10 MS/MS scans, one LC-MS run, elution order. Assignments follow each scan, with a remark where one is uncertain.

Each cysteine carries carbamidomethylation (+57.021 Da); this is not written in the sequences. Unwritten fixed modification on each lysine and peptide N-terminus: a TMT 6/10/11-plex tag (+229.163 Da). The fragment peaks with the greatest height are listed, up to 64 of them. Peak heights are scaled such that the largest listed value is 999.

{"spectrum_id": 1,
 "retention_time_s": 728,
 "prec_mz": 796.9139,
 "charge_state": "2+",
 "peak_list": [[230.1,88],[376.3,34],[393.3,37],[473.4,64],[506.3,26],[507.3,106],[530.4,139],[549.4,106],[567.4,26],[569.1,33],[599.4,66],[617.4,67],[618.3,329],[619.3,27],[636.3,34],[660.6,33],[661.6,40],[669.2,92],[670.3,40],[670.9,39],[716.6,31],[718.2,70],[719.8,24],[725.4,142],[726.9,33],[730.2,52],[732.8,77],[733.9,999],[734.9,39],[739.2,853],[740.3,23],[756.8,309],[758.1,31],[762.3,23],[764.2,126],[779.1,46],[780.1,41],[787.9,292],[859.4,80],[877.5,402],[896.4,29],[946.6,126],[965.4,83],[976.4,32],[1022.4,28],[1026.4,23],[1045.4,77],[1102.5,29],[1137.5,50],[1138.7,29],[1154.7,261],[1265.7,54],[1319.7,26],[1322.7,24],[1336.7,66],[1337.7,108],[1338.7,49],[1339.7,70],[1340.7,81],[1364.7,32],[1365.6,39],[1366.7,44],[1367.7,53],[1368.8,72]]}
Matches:
  YRS(ph)PYSGPK (75%)
  YRSPYS(ph)GPK (25%)
Labelled peaks under the best match:
m/z 376.3: y1
m/z 473.4: y2
m/z 530.4: y3
m/z 617.4: y4
m/z 877.5: y6
m/z 393.3: b1
m/z 549.4: b2
m/z 976.4: b5
m/z 599.4: y4-H2O
m/z 762.3: y5-H2O
m/z 859.4: y6-H2O
m/z 946.6: y7-H3PO4
m/z 1026.4: y7-H2O
m/z 618.3: b3-H3PO4
m/z 965.4: b6-H3PO4
m/z 1045.4: b6-H2O
m/z 1022.4: b7-H3PO4
m/z 787.9: precursor-H2O++
m/z 619.3: b3-H3PO4 13C

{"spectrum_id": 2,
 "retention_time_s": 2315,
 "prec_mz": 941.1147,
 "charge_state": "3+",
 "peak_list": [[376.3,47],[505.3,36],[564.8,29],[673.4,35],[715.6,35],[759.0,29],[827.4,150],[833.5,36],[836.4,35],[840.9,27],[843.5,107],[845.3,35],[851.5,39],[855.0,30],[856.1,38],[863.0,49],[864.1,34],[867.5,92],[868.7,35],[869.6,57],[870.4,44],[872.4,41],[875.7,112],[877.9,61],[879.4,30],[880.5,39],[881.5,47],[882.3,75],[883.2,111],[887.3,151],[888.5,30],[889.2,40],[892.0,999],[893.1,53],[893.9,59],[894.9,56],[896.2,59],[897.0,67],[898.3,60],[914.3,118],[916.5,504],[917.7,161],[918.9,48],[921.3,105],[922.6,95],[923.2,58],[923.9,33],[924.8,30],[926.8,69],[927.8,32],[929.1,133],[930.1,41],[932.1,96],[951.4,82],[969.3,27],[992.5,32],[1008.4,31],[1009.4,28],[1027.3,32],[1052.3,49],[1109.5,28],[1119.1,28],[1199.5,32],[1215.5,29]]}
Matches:
  TSSPRS(ph)PPSSSEIFTPAHEENVR (20%)
  TSSPRSPPSSSEIFT(ph)PAHEENVR (15%)
  TSSPRSPPSSS(ph)EIFTPAHEENVR (15%)
  TSSPRSPPSS(ph)SEIFTPAHEENVR (15%)
Labelled peaks under the best match:
m/z 951.4: y8
m/z 1199.5: y10
m/z 505.3: b3
m/z 883.2: b22+++
m/z 827.4: b6-H3PO4
m/z 887.3: b15-H3PO4++

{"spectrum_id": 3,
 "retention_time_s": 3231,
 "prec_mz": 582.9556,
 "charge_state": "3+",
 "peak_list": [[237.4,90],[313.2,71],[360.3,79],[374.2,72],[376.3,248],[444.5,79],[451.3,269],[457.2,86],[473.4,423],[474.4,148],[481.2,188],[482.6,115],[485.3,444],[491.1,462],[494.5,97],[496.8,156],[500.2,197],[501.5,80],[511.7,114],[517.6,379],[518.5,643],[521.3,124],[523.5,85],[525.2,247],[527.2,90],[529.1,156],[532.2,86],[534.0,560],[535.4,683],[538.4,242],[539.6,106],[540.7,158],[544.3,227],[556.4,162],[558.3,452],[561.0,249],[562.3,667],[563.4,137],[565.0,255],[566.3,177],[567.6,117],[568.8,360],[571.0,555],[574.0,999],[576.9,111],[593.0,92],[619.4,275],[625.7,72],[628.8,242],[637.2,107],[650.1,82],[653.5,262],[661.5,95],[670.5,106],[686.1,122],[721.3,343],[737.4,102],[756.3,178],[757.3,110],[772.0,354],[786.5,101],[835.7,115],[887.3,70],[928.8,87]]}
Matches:
  YGMS(ph)PPGSVADK (98%)
Labelled peaks:
m/z 376.3: y1
m/z 491.1: y2
m/z 562.3: y3
m/z 661.5: y4
m/z 374.2: b5-H3PO4++
m/z 451.3: b7-H3PO4++
m/z 637.2: b11-H3PO4++
m/z 500.2: y8++ or b7++
m/z 628.8: b10++ or y11-H3PO4++
m/z 563.4: y3 13C

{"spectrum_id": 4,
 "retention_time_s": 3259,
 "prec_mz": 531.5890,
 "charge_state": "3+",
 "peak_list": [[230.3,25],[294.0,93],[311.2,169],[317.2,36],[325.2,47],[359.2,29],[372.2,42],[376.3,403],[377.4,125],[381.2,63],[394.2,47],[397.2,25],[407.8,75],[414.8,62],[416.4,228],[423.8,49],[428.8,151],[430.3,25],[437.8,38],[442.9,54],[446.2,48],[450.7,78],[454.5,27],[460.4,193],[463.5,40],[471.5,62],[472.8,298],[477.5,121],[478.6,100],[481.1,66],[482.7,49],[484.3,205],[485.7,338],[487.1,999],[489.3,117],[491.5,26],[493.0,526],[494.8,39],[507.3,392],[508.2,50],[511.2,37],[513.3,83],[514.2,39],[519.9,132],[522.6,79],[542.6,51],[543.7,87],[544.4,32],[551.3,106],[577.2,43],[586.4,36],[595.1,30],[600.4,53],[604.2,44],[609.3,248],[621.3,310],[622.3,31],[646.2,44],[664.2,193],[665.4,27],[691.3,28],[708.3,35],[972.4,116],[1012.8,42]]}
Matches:
  S(ph)PTS(ph)PLNMK (85%)
  SPT(ph)S(ph)PLNMK (10%)
Labelled peaks under the best match:
m/z 376.3: y1
m/z 507.3: y2
m/z 621.3: y3
m/z 311.2: y3++
m/z 416.4: y5++
m/z 397.2: b1
m/z 595.1: b3
m/z 430.3: b5++
m/z 972.4: b6
m/z 487.1: b6++
m/z 543.7: b7++
m/z 609.3: b8++
m/z 489.3: y2-H2O
m/z 577.2: b3-H2O
m/z 664.2: b4-H3PO4
m/z 381.2: b5-H3PO4++
m/z 437.8: b6-H3PO4++
m/z 494.8: b7-H3PO4++
m/z 377.4: y1 13C
m/z 508.2: y2 13C
m/z 622.3: y3 13C
m/z 665.4: b4-H3PO4 13C

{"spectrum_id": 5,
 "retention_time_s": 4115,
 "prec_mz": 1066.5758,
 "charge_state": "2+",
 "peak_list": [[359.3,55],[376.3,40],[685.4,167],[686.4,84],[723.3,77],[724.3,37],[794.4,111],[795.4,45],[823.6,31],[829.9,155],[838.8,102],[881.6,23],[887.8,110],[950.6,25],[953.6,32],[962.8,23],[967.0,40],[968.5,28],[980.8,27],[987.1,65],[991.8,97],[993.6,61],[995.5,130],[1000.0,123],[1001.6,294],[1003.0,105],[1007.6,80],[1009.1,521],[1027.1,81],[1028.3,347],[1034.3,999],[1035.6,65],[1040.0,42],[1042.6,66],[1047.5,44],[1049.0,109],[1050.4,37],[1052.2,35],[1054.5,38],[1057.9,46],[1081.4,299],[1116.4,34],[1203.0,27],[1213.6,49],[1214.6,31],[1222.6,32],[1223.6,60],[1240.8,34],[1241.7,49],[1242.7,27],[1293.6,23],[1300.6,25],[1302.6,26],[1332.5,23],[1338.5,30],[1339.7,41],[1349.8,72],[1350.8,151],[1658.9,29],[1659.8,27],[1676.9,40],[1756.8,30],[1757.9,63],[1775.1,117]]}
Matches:
  EPGPIAPSTNSS(ph)PVLK (70%)
  EPGPIAPSTNS(ph)SPVLK (10%)
Labelled peaks under the best match:
m/z 376.3: y1
m/z 685.4: y4
m/z 1241.7: y9
m/z 1338.5: y10
m/z 1676.9: y14
m/z 887.8: y15++
m/z 723.3: b5
m/z 794.4: b6
m/z 1035.6: y7-H2O
m/z 1223.6: y9-H2O
m/z 1240.8: y10-H3PO4
m/z 829.9: y14-H2O++
m/z 1349.8: b12-H3PO4
m/z 838.8: y14++ or y15-H3PO4++
m/z 686.4: y4 13C
m/z 724.3: b5 13C
m/z 795.4: b6 13C
m/z 1242.7: y9 13C

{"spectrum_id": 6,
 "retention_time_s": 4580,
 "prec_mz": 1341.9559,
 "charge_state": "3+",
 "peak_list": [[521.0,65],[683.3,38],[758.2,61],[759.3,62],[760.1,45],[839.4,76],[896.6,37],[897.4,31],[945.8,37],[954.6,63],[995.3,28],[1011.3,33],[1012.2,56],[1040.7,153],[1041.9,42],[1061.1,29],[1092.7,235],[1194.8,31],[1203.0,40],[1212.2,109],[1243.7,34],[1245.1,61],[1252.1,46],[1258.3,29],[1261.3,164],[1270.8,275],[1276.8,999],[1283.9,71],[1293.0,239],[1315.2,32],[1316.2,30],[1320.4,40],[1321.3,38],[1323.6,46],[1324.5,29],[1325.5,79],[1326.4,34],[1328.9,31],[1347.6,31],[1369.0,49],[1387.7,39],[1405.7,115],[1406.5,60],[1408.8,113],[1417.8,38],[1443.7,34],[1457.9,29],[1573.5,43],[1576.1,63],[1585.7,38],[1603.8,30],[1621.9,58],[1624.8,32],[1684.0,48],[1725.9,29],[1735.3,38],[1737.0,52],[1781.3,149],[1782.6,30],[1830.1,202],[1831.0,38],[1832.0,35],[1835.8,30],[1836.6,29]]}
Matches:
  QVLLKPQVS(ph)EDDDDS(ph)DTDEPSPPPASGAATPAR (70%)
  QVLLKPQVS(ph)EDDDDSDT(ph)DEPSPPPASGAATPAR (15%)
  QVLLKPQVS(ph)EDDDDSDTDEPS(ph)PPPASGAATPAR (5%)
Labelled peaks under the best match:
m/z 1092.7: y12
m/z 1276.8: y14
m/z 1405.7: y15
m/z 1621.9: y17
m/z 1737.0: y18
m/z 1040.7: b5
m/z 521.0: b5++
m/z 1443.7: y28-H3PO4++
m/z 1735.3: y31-H3PO4++
m/z 954.6: b13-H3PO4++
m/z 1012.2: b14-H3PO4++
m/z 1261.3: b18-H3PO4++
m/z 1417.8: b21-H3PO4++
m/z 1406.5: y15 13C

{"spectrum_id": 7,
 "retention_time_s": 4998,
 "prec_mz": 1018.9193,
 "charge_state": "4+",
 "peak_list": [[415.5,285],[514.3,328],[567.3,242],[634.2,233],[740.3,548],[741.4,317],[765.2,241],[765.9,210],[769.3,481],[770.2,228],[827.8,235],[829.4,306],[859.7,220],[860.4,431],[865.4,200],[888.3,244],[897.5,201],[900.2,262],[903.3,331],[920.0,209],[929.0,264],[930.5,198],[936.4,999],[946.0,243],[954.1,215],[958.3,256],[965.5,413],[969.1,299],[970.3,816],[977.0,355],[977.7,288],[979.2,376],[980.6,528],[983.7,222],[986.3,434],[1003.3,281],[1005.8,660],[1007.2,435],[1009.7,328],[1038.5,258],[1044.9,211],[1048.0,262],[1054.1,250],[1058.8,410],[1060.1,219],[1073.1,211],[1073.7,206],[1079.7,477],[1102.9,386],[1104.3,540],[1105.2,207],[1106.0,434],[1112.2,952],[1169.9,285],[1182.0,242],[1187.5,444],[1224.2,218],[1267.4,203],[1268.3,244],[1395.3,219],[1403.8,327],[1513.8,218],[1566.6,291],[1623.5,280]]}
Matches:
  FHPEPYGLEDDQRS(ph)M(ox)GYDDLDYGM(ox)MSDYGTAR (50%)
  FHPEPYGLEDDQRS(ph)M(ox)GYDDLDYGMM(ox)SDYGTAR (25%)
  FHPEPYGLEDDQRSM(ox)GY(ph)DDLDYGM(ox)MSDYGTAR (10%)
Labelled peaks under the best match:
m/z 567.3: y5
m/z 769.3: y7
m/z 900.2: y8
m/z 1104.3: y10
m/z 1267.4: y11
m/z 634.2: y11++
m/z 1079.7: y27+++
m/z 514.3: b2
m/z 740.3: b4
m/z 765.2: b11++
m/z 829.4: b12++
m/z 860.4: b19+++
m/z 1403.8: b21++
m/z 1513.8: b23++
m/z 1009.7: b23+++
m/z 977.0: b23-H3PO4+++
m/z 741.4: b4 13C
m/z 770.2: y7 13C
m/z 1105.2: y10 13C

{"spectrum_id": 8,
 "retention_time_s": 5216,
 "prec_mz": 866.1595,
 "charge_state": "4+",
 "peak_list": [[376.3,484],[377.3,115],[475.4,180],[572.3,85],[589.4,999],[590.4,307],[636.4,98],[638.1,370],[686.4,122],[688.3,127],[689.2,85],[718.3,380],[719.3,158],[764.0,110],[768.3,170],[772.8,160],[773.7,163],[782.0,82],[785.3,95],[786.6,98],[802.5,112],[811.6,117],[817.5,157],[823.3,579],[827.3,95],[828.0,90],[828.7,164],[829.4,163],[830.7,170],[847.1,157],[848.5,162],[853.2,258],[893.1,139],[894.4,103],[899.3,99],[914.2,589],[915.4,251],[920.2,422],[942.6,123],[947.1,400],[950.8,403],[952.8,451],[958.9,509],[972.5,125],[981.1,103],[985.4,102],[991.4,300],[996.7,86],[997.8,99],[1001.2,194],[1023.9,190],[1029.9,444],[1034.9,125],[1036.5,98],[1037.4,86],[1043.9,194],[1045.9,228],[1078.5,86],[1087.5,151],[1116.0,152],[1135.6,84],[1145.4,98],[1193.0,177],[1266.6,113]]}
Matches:
  TEEEPVSGSS(ph)GSWDQSSQPVFENVNVK (35%)
  TEEEPVSGS(ph)SGSWDQSSQPVFENVNVK (15%)
  TEEEPVSGSSGS(ph)WDQSSQPVFENVNVK (15%)
  TEEEPVSGSSGSWDQSS(ph)QPVFENVNVK (10%)
Labelled peaks under the best match:
m/z 376.3: y1
m/z 475.4: y2
m/z 688.3: y4
m/z 802.5: y5
m/z 1078.5: y7
m/z 638.1: y9++
m/z 853.2: y13++
m/z 718.3: b4
m/z 914.2: b6
m/z 1145.4: b9
m/z 830.7: b14-H3PO4++
m/z 894.4: b15-H3PO4++
m/z 589.4: y3 or b3
m/z 377.3: y1 13C
m/z 719.3: b4 13C
m/z 915.4: b6 13C

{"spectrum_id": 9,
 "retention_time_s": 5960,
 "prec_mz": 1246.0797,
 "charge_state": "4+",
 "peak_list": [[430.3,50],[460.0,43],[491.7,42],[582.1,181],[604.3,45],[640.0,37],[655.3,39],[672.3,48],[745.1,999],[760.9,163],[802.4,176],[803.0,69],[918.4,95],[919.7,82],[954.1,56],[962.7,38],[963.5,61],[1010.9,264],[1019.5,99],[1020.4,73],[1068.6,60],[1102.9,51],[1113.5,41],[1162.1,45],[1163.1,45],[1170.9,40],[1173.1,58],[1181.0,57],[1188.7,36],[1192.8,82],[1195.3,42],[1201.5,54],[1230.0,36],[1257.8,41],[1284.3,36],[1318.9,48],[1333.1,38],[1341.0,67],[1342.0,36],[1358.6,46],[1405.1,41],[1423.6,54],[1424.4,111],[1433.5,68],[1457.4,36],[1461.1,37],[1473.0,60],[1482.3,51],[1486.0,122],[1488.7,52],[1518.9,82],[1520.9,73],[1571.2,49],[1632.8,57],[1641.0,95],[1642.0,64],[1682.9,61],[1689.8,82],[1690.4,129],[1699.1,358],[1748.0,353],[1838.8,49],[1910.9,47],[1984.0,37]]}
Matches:
  AEPPKPEVVDSTESIPVSDEDS(ph)DAMVDDPNDEDFVPFRPR (40%)
  AEPPKPEVVDSTESIPVS(ph)DEDSDAMVDDPNDEDFVPFRPR (30%)
  AEPPKPEVVDSTES(ph)IPVSDEDSDAMVDDPNDEDFVPFRPR (10%)
Labelled peaks under the best match:
m/z 672.3: y5
m/z 918.4: y7
m/z 582.1: y9++
m/z 1488.7: y12
m/z 745.1: y12++
m/z 802.4: y13++
m/z 1192.8: y31+++
m/z 1486.0: y37+++
m/z 430.3: b2
m/z 604.3: b7++
m/z 1520.9: b10
m/z 760.9: b10++
m/z 919.7: b13++
m/z 1019.5: b15++
m/z 1341.0: b21++
m/z 1689.8: b27++
m/z 655.3: y5-NH3
m/z 1423.6: y25-H3PO4++
m/z 1641.0: b27-H3PO4++
m/z 1010.9: y17++ or b15-H2O++
m/z 1424.4: b22++ or y24++

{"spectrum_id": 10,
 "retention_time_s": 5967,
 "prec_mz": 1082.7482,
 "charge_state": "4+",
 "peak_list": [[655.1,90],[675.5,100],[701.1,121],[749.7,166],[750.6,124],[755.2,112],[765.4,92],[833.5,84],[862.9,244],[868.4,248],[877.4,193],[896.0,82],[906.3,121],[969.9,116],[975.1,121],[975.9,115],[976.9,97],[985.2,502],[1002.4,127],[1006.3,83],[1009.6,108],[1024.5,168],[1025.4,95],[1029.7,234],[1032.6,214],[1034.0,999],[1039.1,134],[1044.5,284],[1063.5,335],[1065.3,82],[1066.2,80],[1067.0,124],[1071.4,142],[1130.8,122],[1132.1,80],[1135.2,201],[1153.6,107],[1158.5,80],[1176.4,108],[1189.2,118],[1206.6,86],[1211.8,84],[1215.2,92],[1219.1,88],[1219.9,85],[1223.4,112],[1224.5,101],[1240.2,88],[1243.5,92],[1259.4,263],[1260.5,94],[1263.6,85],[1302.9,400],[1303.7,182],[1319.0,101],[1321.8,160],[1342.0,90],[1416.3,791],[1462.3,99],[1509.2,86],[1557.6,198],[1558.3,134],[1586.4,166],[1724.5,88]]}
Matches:
  QSHFPETLGPPSASSPESPVLAASPEPWGPS(ph)PAAS(ph)PESR (55%)
  QSHFPETLGPPSASSPESPVLAASPEPWGPS(ph)PAASPES(ph)R (15%)
  QSHFPETLGPPSASSPESPVLAASPEPWGPSPAAS(ph)PES(ph)R (15%)
Labelled peaks under the best match:
m/z 655.1: y5
m/z 1158.5: y10
m/z 1724.5: y15
m/z 862.9: y15++
m/z 1034.0: y19++
m/z 1240.2: y23++
m/z 833.5: b14++
m/z 1259.4: b23++
m/z 1302.9: b24++
m/z 1557.6: b28++
m/z 985.2: y19-H3PO4++
m/z 877.4: y8-NH3 or b15++

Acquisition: The material is from Homo sapiens. Sample conditions: strain: HEK293T; material: cells; extract: phosphopeptide enrichment (Fe-NTA); fraction: 5. Peptides were generated by digestion with trypsin. The mass spectrometer used was Orbitrap Fusion Lumos, with CID as the fragmentation method. Fragment m/z values are accurate only to about 0.5.